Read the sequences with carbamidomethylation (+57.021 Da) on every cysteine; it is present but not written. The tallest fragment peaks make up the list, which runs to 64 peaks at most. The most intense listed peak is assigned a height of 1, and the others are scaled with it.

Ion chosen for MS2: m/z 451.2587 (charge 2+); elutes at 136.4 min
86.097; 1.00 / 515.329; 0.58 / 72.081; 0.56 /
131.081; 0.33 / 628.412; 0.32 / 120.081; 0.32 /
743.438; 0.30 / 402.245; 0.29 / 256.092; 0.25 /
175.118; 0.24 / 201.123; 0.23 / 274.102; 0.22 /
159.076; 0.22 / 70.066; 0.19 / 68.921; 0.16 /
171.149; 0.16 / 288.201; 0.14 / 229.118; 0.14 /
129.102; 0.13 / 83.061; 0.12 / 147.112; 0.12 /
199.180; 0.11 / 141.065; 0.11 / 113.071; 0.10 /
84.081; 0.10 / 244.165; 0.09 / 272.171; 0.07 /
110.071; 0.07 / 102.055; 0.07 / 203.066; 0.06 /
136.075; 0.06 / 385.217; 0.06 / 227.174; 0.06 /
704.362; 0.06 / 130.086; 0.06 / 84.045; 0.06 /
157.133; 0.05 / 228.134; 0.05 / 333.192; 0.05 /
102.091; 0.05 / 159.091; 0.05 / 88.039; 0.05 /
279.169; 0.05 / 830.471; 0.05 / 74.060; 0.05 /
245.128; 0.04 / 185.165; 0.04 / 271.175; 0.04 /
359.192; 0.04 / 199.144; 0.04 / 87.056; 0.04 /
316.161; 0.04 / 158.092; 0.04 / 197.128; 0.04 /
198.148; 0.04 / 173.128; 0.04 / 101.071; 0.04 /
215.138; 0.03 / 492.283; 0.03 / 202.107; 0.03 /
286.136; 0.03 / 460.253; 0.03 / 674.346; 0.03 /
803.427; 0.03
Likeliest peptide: ASDLLNLR
How sure: firm, 99%
Molecular formula: C38H68N12O13
Monoisotopic mass: 900.5029 Da
Precursor error: -0.0 ppm
Intensity explained: 60%
Bond coverage: 7 of 7
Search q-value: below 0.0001
Taxon: Danio rerio
Observed mass: 900.503 Da
Stretches of unproven order: none
Peak labels: 86.097 immonium L/I | 87.056 immonium N | 88.039 immonium D | 131.081 a2 | 141.065 b2-H2O | 158.092 y1-NH3 | 159.076 b2 | 175.118 y1 | 199.180 internal LL-CO | 201.123 internal DL-CO | 203.066 internal SD | 227.174 internal LL | 228.134 internal LN | 229.118 internal DL | 256.092 b3-H2O | 271.175 y2-NH3 | 274.102 b3 | 288.201 y2 | 385.217 y3-NH3 | 402.245 y3 | 515.329 y4 | 628.412 y5 | 743.438 y6 | 830.471 y7

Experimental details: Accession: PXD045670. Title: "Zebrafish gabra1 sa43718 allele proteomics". The specimen is from Danio rerio. Proteomics of whole brain homogenates from zebrafish larvae carrying the gabra1 sa43718 nonsense allele compared with wildtype siblings. Pools of nine brains per genotype with two biological replicates were analysed to find proteins with abnormal expression after loss of gabra1 function. Recorded for this sample: material: whole brain homogenate. enzyme=trypsin. Instrument used: Q Exactive.